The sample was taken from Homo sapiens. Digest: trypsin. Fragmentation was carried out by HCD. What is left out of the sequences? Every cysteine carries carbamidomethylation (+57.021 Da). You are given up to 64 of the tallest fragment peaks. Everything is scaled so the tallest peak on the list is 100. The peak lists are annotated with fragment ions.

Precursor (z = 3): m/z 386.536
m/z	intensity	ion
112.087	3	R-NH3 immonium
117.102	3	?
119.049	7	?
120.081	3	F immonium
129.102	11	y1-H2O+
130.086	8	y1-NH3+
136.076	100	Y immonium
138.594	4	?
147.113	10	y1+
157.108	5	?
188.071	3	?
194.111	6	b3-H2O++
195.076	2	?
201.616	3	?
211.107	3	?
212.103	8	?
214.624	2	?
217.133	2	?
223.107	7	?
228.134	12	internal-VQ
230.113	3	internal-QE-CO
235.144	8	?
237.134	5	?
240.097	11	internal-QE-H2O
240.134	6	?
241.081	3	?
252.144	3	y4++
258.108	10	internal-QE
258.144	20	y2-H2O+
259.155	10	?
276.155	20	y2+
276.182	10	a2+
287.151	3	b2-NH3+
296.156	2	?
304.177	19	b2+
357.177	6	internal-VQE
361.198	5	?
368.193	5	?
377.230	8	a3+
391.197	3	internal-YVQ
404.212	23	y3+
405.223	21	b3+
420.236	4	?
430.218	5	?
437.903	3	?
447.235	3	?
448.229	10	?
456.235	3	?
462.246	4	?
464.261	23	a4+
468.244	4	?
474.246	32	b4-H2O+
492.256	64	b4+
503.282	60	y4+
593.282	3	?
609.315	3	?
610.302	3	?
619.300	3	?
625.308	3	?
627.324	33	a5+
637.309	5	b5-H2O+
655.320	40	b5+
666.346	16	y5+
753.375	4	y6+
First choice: RFTSYVQEK
Match confidence: secure
Modifications: none | Intensity explained: 80% | Cleavages seen: 7 of 8 | From protein: Ceramide transfer protein (CERT1, Q9Y5P4) | Location: 608-616 | Observed mass: 1156.586 Da | Residues whose order the peaks leave open: R1-F2